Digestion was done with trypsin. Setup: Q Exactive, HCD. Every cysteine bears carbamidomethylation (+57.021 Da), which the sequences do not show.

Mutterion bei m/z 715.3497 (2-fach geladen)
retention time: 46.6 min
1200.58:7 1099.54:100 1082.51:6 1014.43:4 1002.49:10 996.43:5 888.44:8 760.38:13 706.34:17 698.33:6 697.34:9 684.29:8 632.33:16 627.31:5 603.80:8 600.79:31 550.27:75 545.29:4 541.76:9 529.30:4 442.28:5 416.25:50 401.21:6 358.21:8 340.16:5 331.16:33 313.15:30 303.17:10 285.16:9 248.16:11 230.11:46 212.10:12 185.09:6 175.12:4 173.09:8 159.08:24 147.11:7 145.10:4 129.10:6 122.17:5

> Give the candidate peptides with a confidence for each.
* TGATPNQQSEPATK: 99%

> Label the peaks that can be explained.
  129.10 y1-H2O
  145.10 internal AT-CO
  147.11 y1
  159.08 b2
  173.09 internal AT
  212.10 b3-H2O
  230.11 b3
  248.16 y2
  303.17 a4
  313.15 b4-H2O
  331.16 b4
  340.16 internal PNQ
  416.25 y4
  541.76 y10-NH3^2+
  545.29 y5
  550.27 y10^2+
  600.79 y11^2+
  627.31 y12-H2O^2+
  632.33 y6
  684.29 internal PNQQSE
  706.34 p-H2O^2+
  760.38 y7
  888.44 y8
  996.43 b10-H2O
  1002.49 y9
  1082.51 y10-NH3
  1099.54 y10
  1200.58 y11

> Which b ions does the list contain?
b2, b3 and b4.

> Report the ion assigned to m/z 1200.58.
Peak at m/z 1200.58, assigned y11: the last 11 residues (TPNQQSEPATK), charge 1+.

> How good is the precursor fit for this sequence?
m/z calculated: 715.3495. Resulting error: +0.3 ppm.